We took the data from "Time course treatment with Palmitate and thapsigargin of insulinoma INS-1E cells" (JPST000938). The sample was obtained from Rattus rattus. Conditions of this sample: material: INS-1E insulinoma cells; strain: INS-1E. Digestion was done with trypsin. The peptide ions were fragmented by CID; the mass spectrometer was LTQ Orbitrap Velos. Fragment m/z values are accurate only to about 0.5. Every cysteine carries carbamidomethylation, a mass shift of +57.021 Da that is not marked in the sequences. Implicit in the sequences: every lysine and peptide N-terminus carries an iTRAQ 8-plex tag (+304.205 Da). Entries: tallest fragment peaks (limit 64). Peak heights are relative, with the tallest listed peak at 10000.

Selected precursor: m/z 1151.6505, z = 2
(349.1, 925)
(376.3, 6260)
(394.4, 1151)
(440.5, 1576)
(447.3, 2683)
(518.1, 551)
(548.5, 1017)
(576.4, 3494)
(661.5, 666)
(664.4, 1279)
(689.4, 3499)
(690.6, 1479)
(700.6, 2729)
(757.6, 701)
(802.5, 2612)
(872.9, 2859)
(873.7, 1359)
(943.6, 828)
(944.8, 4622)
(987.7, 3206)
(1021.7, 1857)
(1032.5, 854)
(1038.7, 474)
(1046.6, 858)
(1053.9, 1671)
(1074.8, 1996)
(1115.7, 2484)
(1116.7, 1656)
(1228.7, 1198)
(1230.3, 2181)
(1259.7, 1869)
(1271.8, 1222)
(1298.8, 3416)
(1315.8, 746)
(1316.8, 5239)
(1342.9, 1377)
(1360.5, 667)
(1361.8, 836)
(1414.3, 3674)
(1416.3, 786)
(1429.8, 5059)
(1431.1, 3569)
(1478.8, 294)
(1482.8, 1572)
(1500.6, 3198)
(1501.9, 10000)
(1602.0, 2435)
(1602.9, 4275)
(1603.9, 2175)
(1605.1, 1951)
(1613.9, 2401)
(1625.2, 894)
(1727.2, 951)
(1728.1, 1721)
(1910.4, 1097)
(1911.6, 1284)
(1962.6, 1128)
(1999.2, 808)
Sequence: AAELIANSLATAGDGLIELR
Assignment confidence: secure, 99%
Modified residues: only the fixed ones
Mass error: +0.8 ppm
Explained intensity: 52%
Cleavages seen: 12 of 19
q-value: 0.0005
Observed mass: 2301.286 Da
Labelled peaks: 376.3 is b1, 1429.8 is y14, 1602.9 is b14, 689.4 is b4, 576.4 is b3, 1298.8 is y13-NH3, 987.7 is b7, 1500.6 is y15, 872.9 is y8, 700.6 is y6, 447.3 is b2, 802.5 is b5, 1115.7 is y11, 1613.9 is y16, 1603.9 is b14 13C, 1074.8 is b8, 1116.7 is y11 13C, 1482.8 is y15-H2O, 690.6 is b4 13C, 1342.9 is b11-NH3, 1228.7 is y12, 548.5 is a3, 1727.2 is y17, 1046.6 is a8, 943.6 is y9, 1315.8 is y13, 661.5 is a4